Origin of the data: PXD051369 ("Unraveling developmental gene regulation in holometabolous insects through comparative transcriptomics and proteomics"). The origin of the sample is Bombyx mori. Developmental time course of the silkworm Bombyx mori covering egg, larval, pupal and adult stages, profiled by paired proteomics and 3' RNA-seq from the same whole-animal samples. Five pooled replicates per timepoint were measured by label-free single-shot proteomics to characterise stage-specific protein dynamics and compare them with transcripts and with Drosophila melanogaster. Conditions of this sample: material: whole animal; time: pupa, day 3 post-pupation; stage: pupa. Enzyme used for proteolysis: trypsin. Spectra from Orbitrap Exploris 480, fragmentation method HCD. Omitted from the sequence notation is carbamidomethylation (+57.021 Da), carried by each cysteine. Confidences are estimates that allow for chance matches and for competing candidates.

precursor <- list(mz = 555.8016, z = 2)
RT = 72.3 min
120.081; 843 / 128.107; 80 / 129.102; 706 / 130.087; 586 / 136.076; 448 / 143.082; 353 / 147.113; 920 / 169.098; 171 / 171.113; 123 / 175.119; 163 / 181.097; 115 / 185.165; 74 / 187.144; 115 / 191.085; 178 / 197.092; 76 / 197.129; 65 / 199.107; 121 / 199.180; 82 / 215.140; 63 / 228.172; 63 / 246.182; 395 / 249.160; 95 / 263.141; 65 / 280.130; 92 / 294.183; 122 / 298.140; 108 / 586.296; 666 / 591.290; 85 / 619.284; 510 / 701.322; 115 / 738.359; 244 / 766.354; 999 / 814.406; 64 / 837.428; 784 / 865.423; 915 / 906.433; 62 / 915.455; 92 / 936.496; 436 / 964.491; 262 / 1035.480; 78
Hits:
- (ac)-RGESFFVVK - low, 50%
Identified fragments:
* 120.081 = imm. F
* 129.102 = y1-H2O
* 130.087 = y1-NH3
* 147.113 = y1
* 228.172 = y2-H2O
* 246.182 = y2
* 591.290 = a5
* 619.284 = b5
* 738.359 = a6
* 766.354 = b6
* 837.428 = a7
* 865.423 = b7
* 936.496 = a8
* 964.491 = b8